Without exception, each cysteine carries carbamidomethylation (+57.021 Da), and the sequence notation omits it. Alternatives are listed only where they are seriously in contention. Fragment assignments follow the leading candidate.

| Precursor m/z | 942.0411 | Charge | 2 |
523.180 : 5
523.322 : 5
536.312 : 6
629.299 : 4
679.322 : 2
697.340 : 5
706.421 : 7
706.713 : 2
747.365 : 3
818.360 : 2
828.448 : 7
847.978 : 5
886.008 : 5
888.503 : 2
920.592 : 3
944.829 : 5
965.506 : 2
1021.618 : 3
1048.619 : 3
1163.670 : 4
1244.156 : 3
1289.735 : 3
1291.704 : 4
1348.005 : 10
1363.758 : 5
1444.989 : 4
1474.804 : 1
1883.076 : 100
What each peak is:
523.322 → b5+
536.312 → y4+
706.421 → y6+
828.448 → y15-NH3++
965.506 → b9+
1289.735 → y11+
1474.804 → y13+
1883.076 → prec+
Peptide matches:
1) LPVVNAQNELVGLITFR (prob. 90%)
Molecular formula: C86H143N23O24; Monoisotopic mass: 1882.0676 Da; Precursor mass error: +0.0 ppm; From protein: Inosine-5'-monophosphate dehydrogenase (guaB, A0A1M7C5P0); Protein positions: 186-202

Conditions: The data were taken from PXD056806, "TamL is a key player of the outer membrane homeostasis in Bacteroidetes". Species of origin: Flavobacterium johnsoniae. Sample conditions: medium: CYE medium. Proteolysis was carried out with trypsin. The instrument used was timsTOF Pro.